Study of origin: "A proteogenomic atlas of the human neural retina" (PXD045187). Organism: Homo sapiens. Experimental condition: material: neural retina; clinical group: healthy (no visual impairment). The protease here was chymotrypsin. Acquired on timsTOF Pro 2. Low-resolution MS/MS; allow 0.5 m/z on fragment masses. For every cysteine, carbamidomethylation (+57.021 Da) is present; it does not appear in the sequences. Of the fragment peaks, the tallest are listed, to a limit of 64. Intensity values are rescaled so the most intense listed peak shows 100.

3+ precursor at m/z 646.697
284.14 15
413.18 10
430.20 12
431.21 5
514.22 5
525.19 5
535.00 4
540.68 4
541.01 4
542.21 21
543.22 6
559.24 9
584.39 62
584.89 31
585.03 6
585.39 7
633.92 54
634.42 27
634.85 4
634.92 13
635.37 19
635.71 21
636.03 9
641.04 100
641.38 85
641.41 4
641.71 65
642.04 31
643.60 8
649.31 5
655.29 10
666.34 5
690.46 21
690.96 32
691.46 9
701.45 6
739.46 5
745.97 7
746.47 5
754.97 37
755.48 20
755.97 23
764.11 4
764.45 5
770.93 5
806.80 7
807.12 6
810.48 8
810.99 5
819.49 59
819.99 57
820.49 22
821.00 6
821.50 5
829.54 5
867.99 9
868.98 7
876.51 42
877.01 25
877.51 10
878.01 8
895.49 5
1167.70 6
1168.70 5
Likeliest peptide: WNEEIVPQIKEGKRVL
Conf.: very high
Calculated mass: 1937.0734 Da
Bond coverage: 8 of 15
Observed mass: 1937.069 Da
Order taken from the database: P7-I9, E11-L16
Labelled peaks:
y6: 701.45
y7: 829.54
y10: 1167.70
y10^2+: 584.39
y11^2+: 633.92
y12^2+: 690.46
y13^2+: 754.97
y14^2+: 819.49
y15^2+: 876.51
b3: 430.20
b4: 559.24
b2-NH3: 284.14
b3-NH3: 413.18
b4-NH3: 542.21
b5-NH3: 655.29
p-H2O^3+: 641.04
b3 isotope: 431.21
b4-NH3 isotope: 543.22
y10 isotope: 1168.70